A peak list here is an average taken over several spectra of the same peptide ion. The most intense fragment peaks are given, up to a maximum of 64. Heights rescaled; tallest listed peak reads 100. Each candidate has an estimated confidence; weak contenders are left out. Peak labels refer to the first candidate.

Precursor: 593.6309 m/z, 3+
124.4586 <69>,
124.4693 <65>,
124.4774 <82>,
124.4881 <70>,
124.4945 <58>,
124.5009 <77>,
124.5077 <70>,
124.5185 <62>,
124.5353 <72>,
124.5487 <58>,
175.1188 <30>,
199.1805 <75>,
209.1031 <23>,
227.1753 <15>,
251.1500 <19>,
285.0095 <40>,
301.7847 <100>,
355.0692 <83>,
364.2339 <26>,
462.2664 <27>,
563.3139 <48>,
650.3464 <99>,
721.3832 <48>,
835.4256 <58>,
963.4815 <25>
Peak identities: 175.1188 (y1), 462.2664 (y4), 563.3139 (y5), 650.3464 (y6), 721.3832 (y7), 835.4256 (y8), 963.4815 (y9), 227.1753 (b2), 364.2339 (b3), 199.1805 (a2)
Shortlist:
#1 ILHADHEQNASTSTVR [near certain, 99%]
Chemical formula: C73H119N25O27
Calculated mass: 1777.8707 Da
Species: Escherichia coli

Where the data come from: The biological source of the sample is Escherichia coli. Peptide fragmentation: HCD.